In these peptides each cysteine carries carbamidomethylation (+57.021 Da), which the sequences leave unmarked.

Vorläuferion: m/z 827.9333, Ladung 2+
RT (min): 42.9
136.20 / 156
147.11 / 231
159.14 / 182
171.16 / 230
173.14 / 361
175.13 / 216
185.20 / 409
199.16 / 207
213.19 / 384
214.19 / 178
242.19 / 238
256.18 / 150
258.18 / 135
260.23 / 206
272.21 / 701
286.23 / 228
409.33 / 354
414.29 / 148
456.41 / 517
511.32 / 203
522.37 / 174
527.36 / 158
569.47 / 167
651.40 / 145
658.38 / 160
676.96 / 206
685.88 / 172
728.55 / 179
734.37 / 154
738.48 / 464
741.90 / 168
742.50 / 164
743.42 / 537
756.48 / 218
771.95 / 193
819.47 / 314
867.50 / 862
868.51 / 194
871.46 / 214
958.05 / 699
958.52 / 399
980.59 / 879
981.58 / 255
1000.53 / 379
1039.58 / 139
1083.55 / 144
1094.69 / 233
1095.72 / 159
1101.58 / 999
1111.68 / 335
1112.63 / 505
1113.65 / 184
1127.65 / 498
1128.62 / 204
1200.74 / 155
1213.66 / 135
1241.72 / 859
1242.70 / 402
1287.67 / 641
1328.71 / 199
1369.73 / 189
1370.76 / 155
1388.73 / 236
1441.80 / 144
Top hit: TALQNFIESELHPR - 99%
Modified residues: none
Molecular formula: C73H115N21O23
Calculated monoisotopic mass: 1653.8475 Da
Bonds covered: 12 of 13
Precursor neutral mass: 1653.852 Da
Residues whose order the peaks leave open: T1-A2
Assigned peaks: 175.13 is y1, 272.21 is y2, 409.33 is y3, 522.37 is y4, 651.40 is y5, 738.48 is y6, 867.50 is y7, 980.59 is y8, 1127.65 is y9, 1241.72 is y10, 1369.73 is y11, 741.90 is y12++, 173.14 is b2, 286.23 is b3, 414.29 is b4, 511.32 is b5-NH3, 658.38 is b6-NH3, 258.18 is a3, 868.51 is y7 isotope, 981.58 is y8 isotope, 1128.62 is y9 isotope, 1242.70 is y10 isotope, 1370.76 is y11 isotope

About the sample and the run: The sample originates from Nitrosopumilus maritimus SCM1. Conditions of this sample: strain: SCM1; material: whole cells; medium: trace metal clean medium with 1 mM ammonia. Peptides were produced with trypsin as the protease. The spectra were recorded on Orbitrap Fusion. Fragments were measured at unit resolution, so match them within 0.5 m/z.